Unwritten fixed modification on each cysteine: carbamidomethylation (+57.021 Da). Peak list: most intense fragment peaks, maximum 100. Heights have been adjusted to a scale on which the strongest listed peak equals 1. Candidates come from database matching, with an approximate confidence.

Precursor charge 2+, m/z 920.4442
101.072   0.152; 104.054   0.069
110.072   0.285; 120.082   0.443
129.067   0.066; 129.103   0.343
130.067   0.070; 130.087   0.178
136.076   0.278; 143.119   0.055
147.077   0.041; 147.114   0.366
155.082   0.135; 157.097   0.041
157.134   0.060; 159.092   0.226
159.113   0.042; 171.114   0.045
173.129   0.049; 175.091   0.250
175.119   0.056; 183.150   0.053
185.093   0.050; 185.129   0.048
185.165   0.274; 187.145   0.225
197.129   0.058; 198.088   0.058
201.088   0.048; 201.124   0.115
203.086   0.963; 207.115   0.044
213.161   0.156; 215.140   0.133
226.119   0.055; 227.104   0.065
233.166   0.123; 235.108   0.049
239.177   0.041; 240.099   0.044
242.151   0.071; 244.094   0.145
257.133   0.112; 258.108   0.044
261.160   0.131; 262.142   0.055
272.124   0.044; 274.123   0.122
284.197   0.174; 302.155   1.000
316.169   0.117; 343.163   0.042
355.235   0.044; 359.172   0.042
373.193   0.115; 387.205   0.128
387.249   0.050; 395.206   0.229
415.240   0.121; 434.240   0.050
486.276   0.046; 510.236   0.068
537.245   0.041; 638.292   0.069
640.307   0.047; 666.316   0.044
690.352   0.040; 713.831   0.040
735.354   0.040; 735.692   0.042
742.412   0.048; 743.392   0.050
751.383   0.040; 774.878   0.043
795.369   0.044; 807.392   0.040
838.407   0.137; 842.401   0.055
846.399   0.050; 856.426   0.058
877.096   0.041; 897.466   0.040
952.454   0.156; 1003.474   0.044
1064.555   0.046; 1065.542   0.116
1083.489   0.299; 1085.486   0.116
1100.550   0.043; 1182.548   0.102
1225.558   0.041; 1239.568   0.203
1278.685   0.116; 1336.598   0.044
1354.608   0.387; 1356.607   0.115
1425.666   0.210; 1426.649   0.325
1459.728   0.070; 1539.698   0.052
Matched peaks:
395.206  y3 +RYG
510.236  y4 +D
638.292  y5 +Q
751.383  y6 +L
838.407  y7 +S
952.454  y8 +N
1083.489  y9 +M
1182.548  y10 +V
1239.568  y11 +G
1354.608  y12 +N[Deamidated]
1425.666  y13 +A
203.086  b2 +MA
302.155  b3 +V
415.240  b4 +L
486.276  b5 +A
1336.598  y12-H2O
846.399  y16-NH3++
640.307  b7-H2O
175.091  a2
244.094  int AN[Deamidated]G
272.124  int N[Deamidated]GV
284.197  int AVL
343.163  int AN[Deamidated]GV
355.235  int AVLA
101.072  Q immonium
104.054  M immonium
136.076  Y immonium
Putative IDs:
#1 MAVLAN[Deamidated]GVMNSLQDRYG (prob. 99%)
Modifications: deamidation on N6; Formula: C77H126N22O26S2; Precursor mass error: +4.5 ppm; Share of listed intensity explained: 44%; Bond coverage: 13 of 16; From protein: ADP-ribosylation factor GTPase-activating protein 2 (ARFGAP2, Q8N6H7); Measured neutral mass: 1838.874 Da

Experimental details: The sample under study is from Homo sapiens. Fragmentation mode: HCD.